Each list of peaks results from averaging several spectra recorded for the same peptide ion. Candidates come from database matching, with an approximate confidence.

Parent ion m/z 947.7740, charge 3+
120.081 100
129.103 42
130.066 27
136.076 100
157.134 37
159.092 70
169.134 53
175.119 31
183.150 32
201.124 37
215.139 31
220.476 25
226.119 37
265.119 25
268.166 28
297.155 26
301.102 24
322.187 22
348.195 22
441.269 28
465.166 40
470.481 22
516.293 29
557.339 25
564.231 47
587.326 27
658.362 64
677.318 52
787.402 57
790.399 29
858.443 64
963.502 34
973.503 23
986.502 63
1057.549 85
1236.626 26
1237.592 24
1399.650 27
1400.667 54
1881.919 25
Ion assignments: y_1 +R at 175.119; y_4 +LNN at 516.293; y_5 +A at 587.326; y_6 +A at 658.362; y_7 +E at 787.402; y_8 +A at 858.443; y_9 +Q at 986.502; b_2 +YT at 265.119; imm(F) at 120.081; imm(Y) at 136.076; imm(W) at 159.092
Assignment: YTFNNKDDSN[+0.9840]GWDLLAQAEAALNNR (moderate, 65%); or YTFN[+0.9840]NKDDSNGWDLLAQAEAALNNR (very weak, 10%); or YTFNN[+0.9840]KDDSNGWDLLAQAEAALNNR (very weak, 10%)
Too few site-determining ions to place the modification firmly.
Protein match: Beta-barrel assembly-enhancing protease (bepA, P66948)
Residues: 402-426

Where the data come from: Organism: Escherichia coli. How were the ions fragmented? By HCD.